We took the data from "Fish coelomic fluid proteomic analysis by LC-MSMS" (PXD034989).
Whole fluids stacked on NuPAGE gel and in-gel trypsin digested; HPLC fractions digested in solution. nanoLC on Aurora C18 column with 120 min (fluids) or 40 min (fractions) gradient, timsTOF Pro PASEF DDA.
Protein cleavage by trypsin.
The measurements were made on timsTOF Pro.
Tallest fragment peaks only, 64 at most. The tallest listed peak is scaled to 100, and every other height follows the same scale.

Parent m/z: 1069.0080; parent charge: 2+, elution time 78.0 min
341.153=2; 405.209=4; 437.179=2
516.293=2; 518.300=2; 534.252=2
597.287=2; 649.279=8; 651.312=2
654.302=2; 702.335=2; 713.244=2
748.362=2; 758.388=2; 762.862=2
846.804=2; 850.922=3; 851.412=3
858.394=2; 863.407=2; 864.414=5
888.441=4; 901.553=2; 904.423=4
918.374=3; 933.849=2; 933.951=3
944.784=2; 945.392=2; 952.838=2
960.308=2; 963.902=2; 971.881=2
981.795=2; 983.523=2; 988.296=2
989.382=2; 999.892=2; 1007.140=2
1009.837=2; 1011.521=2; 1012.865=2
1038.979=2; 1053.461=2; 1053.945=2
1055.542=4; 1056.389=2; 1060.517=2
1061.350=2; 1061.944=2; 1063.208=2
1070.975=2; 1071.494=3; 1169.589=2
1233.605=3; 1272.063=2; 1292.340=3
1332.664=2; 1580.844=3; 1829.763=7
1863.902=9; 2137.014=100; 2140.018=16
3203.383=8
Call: IC(+57.02)YPELQELQTLDETER (probable, 90%)
Modifications: carbamidomethylation on C2; Chemical formula: C91H145N23O34S; Mass error: -1.4 ppm; Bond coverage: 7 of 16; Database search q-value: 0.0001; Residues the ladder does not order: I1-C2, P4-Q7, E8-Q10, T11-L12, T15-R17
Assigned peaks: 405.21 -> y3; 437.18 -> b3; 534.25 -> y4; 649.28 -> y5; 850.92 -> y14²⁺; 863.41 -> y7; 904.42 -> b7; 1233.61 -> y10; 1863.90 -> y15; 2137.01 -> precursor